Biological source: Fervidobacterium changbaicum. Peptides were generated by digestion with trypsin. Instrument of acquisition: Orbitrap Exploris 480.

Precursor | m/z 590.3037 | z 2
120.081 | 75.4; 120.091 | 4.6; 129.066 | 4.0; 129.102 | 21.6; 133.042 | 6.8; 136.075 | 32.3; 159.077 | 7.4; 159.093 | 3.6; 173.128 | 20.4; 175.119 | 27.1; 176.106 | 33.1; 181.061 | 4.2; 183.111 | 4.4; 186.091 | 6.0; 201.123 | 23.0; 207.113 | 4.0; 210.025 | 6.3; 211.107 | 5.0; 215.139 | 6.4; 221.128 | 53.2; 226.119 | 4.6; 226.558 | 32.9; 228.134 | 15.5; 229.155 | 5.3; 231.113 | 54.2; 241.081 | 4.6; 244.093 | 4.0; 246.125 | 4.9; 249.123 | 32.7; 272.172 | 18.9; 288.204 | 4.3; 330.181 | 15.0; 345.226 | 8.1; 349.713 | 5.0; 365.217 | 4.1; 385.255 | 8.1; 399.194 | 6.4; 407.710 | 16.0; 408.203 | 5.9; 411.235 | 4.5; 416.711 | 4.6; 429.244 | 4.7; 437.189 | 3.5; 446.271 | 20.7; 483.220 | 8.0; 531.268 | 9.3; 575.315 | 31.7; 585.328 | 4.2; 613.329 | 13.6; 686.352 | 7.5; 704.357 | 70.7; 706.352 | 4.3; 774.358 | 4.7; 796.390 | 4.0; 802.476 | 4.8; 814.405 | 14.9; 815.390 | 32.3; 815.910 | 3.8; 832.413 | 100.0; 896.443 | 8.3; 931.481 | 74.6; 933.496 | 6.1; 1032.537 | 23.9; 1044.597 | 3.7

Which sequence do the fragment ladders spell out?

Precursor neutral mass is 1178.593 Da (m/z 590.3037, charge state 2+).

y ions: C-terminus first, starting mass water plus a proton (19.018):
y1 175.119: +156.101 = R
y2 288.204: +113.085 = L/I
y3 345.226: +57.022 = G
y4 446.271: +101.045 = T
y5 575.315: +129.044 = E
y6 704.357: +129.042 = E
y7 832.413: +128.056 = Q
y8 931.481: +99.068 = V
y9 1032.537: +101.056 = T
The whole peptide (MH+) lies 147.06 above the last y ion, matching F

Assigned peptide FTVQEETGLR, theoretical mass 1178.593 Da. The ladders do not distinguish L from I.

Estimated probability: 0.99
What each peak is: Imm-F (120.081), internal-TG (159.077), internal-TV-CO (173.128), y1 (175.119), internal-TV-H2O (183.111), internal-TV (201.123), a2 (221.128), internal-VQ (228.134), b2-H2O (231.113), b2 (249.123), y2 (288.204), b3-H2O (330.181), y3 (345.226), y7-H2O 2+ (407.710), y7-NH3 2+ (408.203), y7 2+ (416.711), y4-NH3 (429.244), y4 (446.271), y5 (575.315), y6-H2O (686.352), y6 (704.357), y7-H2O (814.405), y7-NH3 (815.390), y7 (832.413), y8 (931.481), y9 (1032.537)